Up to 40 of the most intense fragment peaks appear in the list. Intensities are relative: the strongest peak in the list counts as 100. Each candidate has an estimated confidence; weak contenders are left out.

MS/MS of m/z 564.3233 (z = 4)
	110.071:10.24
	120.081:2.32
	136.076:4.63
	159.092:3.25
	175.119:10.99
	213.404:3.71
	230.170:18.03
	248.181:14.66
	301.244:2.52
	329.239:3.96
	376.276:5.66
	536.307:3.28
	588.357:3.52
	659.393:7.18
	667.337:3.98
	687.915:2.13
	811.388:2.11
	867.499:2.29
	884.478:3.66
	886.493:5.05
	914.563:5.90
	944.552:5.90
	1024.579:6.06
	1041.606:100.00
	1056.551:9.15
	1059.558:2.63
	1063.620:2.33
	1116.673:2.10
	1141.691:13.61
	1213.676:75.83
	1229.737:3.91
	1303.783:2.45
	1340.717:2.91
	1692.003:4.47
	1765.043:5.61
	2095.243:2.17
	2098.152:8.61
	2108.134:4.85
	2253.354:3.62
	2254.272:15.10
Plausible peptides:
1. [+229.1629]-VTTGAVRPSDPPK[+229.1629]WER, 99%
Modifications: a TMT 6/10/11-plex tag on the N-terminus and a TMT 6/10/11-plex tag on K13 | Elemental formula: C95[13C]8H166N26[15N]2O28 | Monoisotopic mass: 2253.2635 Da | Matched intensity: 69% | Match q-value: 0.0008 | Organism: Homo sapiens | Precursor neutral mass: 2253.264 Da | Order not shown by the fragments: T2-G4, V6-R7, P8-D10, P12-K13, W14-E15
Assigned peaks:
- imm(W), 159.092
- y1, 175.119
- tag ion, 230.170
- a1, 301.244
- b1, 329.239
- b4, 588.357
- b5, 659.393
- int. PPK[+229.1629]WE, 867.499
- b7, 914.563
- y5, 944.552
- y6-17, 1024.579
- y6, 1041.606
- b10, 1213.676
- y9, 1340.717
- b13, 1765.043
- precursor, 2254.272

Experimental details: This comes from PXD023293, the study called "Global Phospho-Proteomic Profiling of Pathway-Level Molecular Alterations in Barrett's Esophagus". The sample originates from Homo sapiens. Conditions of this sample: material: esophageal biopsy; multiplexed: Barrett's esophagus, paired adjacent normal and non-Barrett's control biopsies. Protease used: trypsin. Measured on Q Exactive HF-X. These are deconvoluted peaks, so an ion of higher charge, the precursor included, can appear at its 1+ m/z.